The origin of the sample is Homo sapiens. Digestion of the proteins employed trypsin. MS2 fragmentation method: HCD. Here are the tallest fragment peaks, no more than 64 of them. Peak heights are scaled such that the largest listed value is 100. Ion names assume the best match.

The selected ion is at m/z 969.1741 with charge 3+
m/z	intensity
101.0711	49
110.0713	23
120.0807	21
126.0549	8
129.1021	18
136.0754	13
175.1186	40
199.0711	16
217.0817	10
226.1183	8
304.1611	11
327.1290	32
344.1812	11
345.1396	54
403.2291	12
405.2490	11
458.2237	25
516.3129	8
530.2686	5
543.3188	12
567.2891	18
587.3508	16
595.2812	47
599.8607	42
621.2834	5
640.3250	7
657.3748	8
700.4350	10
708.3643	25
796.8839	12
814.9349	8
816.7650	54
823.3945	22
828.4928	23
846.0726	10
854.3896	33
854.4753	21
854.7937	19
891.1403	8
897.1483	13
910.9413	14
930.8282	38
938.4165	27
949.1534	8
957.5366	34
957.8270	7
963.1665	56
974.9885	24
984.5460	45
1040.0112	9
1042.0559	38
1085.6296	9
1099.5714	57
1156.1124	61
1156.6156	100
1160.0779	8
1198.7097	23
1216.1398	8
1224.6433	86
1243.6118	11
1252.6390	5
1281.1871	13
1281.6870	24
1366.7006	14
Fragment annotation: 175.1186: y1+ +R; 304.1611: y2+ +E; 403.2291: y3+ +V; 516.3129: y4+ +I; 587.3508: y5+ +A; 700.4350: y6+ +L; 828.4928: y7+ +Q; 957.5366: y8+ +E; 1085.6296: y9+ +K; 543.3188: y9++; 1198.7097: y10+ +L; 599.8607: y10++; 657.3748: y11++ +D; 984.5460: y17++; 1042.0559: y18++ +D; 1099.5714: y19++ +D; 1156.1124: y20++ +L; 1224.6433: y21++ +H; 1281.1871: y22++ +L; 897.1483: y23+++ +Q; 930.8282: y24+++ +T; 217.0817: b2+ +DT; 345.1396: b3+ +Q; 458.2237: b4+ +L; 595.2812: b5+ +H; 708.3643: b6+ +L; 823.3945: b7+ +D; 938.4165: b8+ +D; 796.8839: b14++; 910.9413: b16++ +DL; 974.9885: b17++ +K; 1160.0779: b20++ +EQL; 1216.1398: y21-NH3++; 199.0711: b2-H2O+; 327.1290: b3-H2O+; 567.2891: a5+; 963.1665: p-H2O+++; 101.0711: Q immonium; 110.0713: H immonium; 1156.6156: y20++ 13C; 1281.6870: y22++ 13C
Possible sequences:
1. DTQLHLDDALRGQEDLKEQLAIVER 99%
Modified residues: none | Molecular formula: C123H205N37O44 | Monoisotopic mass: 2904.4941 Da | Bond coverage: 19 of 24 | Protein's organism: Homo sapiens | Measured neutral mass: 2904.500 Da